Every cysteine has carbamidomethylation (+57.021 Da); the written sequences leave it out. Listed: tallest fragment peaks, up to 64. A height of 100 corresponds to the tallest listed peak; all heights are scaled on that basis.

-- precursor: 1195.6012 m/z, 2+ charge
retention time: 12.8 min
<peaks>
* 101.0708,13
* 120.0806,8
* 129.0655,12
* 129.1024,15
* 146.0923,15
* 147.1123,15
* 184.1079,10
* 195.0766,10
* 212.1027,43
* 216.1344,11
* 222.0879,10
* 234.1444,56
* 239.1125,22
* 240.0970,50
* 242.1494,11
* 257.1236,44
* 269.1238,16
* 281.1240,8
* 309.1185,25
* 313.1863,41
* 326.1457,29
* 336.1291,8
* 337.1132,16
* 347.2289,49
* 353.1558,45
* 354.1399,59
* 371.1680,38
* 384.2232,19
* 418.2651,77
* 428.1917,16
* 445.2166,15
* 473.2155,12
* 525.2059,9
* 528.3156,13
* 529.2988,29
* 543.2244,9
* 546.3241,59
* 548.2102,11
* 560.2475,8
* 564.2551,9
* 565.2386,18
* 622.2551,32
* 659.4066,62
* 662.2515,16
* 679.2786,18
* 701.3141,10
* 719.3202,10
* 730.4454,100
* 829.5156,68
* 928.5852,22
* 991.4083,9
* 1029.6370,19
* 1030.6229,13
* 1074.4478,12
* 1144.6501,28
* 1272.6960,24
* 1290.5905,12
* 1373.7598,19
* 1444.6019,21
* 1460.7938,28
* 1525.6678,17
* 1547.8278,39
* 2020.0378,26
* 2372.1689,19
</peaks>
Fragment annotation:
  730.4454 y7+
  418.2651 y4+
  829.5156 y8+
  659.4066 y6+
  546.3241 y5+
  354.1399 b3-NH3+
  234.1444 y2+
  240.0970 b2-NH3+
  347.2289 y3+
  353.1558 b3-H2O+
  257.1236 b2+
  212.1027 NP internal
  313.1863 ALQ internal
  1547.8278 y15+
  371.1680 b3+
  622.2551 b6-NH3+
  529.2988 y5-NH3+
  326.1457 NPN internal
  1144.6501 y11+
  1460.7938 y14+
  2020.0378 y20+
  239.1125 b2-H2O+
  928.5852 y9+
  1444.6019 b14-H2O+
  1029.6370 y10+
  1373.7598 y13+
  384.2232 ALQA internal
  565.2386 b5-NH3+
  679.2786 b7-NH3+
  269.1238 PNG internal
  147.1123 y1+
  129.1024 y1-H2O+
  528.3156 y5-H2O+
  101.0708 a1+
  473.2155 PNGGF internal
  216.1344 y2-H2O+
  242.1494 LQ internal
  184.1079 NP-CO internal
  564.2551 b5-H2O+
  560.2475 PNGGFS internal
  120.0806 Imm-F
Call: QQNPNGGFSSTQDTVVALQALSK
P(correct): 0.99
Mods: none | Calculated monoisotopic mass: 2389.1874 Da | Explained intensity: 81% | Bond coverage: 16 of 22

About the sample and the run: Recorded for this sample: material: cells. enzyme=trypsin. Note that the instrument was Orbitrap Fusion Lumos.